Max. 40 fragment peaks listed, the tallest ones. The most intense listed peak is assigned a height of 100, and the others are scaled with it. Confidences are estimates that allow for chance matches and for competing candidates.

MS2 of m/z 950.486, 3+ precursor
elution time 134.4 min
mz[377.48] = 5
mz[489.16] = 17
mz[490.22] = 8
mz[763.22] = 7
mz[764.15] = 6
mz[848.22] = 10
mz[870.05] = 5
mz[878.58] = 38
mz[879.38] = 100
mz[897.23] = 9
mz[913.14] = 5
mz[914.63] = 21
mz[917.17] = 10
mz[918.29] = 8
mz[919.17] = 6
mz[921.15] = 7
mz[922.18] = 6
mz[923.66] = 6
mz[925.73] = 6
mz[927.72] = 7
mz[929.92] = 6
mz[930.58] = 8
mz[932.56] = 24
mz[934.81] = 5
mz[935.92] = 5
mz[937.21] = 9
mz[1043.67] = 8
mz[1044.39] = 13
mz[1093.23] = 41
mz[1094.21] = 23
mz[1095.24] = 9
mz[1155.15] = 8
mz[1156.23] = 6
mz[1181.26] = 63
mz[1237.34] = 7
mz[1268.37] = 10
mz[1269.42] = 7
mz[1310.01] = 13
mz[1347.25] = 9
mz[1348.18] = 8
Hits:
  [TMT6plex]-FLGSEGTGN[Deamidated]GQFLRPQGVAVDQEGR, probability 65%
  something else, probability 35%
Observed mass: 2848.436 Da
Ions assigned:
489.16: y4
763.22: b5
848.22: b14²⁺
870.05: y16-H2O²⁺
879.38: y16²⁺
930.58: y9
1044.39: y20²⁺
1093.23: b9
1094.21: b9 iso1
1181.26: b21²⁺
1237.34: y24²⁺
1310.01: b23²⁺

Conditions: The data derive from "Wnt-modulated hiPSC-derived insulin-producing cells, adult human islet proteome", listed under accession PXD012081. Sampled organism(s): Homo sapiens. Conditions of this sample: run type: fraction series; material: hiPSC-derived pancreatic endocrine cells and adult pancreatic islets (mixed in TMT pool); extract: basic pH reversed-phase peptide fraction. Digested with trypsin. Spectra were recorded on Orbitrap Fusion using CID fragmentation. Fragment masses are of low resolution, good to about 0.5 m/z.